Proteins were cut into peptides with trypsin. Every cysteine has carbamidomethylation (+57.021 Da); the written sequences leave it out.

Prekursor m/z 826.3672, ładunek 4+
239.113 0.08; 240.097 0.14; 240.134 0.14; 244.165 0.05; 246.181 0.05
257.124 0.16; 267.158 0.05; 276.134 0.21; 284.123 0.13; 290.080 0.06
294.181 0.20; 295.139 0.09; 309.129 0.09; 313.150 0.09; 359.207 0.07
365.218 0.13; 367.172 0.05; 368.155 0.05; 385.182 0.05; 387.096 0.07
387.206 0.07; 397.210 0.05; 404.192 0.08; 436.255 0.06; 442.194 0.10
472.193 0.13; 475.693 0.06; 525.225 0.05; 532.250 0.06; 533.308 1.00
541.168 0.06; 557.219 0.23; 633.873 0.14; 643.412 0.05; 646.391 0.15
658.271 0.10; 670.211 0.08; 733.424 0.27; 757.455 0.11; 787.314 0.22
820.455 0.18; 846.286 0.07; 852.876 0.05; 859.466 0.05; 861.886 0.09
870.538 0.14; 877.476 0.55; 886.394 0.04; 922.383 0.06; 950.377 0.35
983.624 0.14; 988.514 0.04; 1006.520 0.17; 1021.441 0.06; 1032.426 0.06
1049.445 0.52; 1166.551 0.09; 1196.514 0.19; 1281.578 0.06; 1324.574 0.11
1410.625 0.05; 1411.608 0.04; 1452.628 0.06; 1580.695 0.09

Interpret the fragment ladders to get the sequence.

From precursor m/z 826.3672 and charge 4+, the neutral mass comes to 3301.440 Da.

We read the y series from the C-terminus, starting from water plus a proton (19.018):
y2 294.181: +275.163 = maybe F + K; order not shown
y3 365.218: +71.037 = A
y4 436.255: +71.037 = A
y5 533.308: +97.053 = P
y6 646.391: +113.083 = L/I
y7 733.424: +87.033 = S
y8 820.455: +87.031 = S
y9 877.476: +57.021 = G
y10 1006.520: +129.044 = E
y11 1166.551: +160.031 = C(+57.02)
y12 1281.578: +115.027 = D
y13 1410.625: +129.047 = E
From the last y ion to the intact peptide (MH+): 1891.82 = an unread stretch

b ions read from the N-terminal end; the starting point is a proton (1.007):
b(n) 309.129: +308.122 = an unread stretch
b(n) 472.193: +163.064 = Y
b(n) 658.271: +186.078 = W
b(n) 787.314: +129.043 = E
b(n) 950.377: +163.063 = Y
b(n) 1049.445: +99.068 = V
b(n) 1196.514: +147.069 = F
b(n) 1324.574: +128.060 = Q
b(n) 1452.628: +128.054 = Q
b(n) 1580.695: +128.067 = Q

Between the cleavages of b 1580.695 and y 1410.625, by the precursor mass: 312.13 = an unread stretch

From these steps alone: [gap 308.122]YWEYVFQQQ[gap 312.13]EDCEGSSLPAA[gap 275.163]. Each L may be isoleucine.

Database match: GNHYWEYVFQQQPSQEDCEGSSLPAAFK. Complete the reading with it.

308.122: GNH, 308.123 by calculation
312.13: PSQ, 312.143 by calculation
275.163: FK, 275.163 by calculation
The whole peptide comes to 3301.441 Da, against 3301.440 measured.

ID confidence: 99%
Marked peaks: 240.134 PAA internal; 257.124 QQ internal; 267.158 y5^2+; 276.134 FQ internal; 290.080 CE internal; 294.181 y2; 295.139 QPS-H2O internal; 309.129 b3; 313.150 QPS internal; 365.218 y3; 385.182 QQQ internal; 404.192 FQQ internal; 436.255 y4; 442.194 PSQE internal; 472.193 b4; 475.693 b7^2+; 525.225 b8^2+; 532.250 FQQQ internal; 533.308 y5; 557.219 PSQED internal; 646.391 y6; 658.271 b5; 733.424 y7; 787.314 b6; 820.455 y8; 852.876 y16-H2O^2+; 859.466 y9-H2O; 861.886 y16^2+; 877.476 y9; 922.383 a7; 950.377 b7; 988.514 y10-H2O; 1006.520 y10; 1032.426 b8-NH3; 1049.445 b8; 1166.551 y11; 1196.514 b9; 1281.578 y12; 1324.574 b10; 1410.625 y13; 1452.628 b11; 1580.695 b12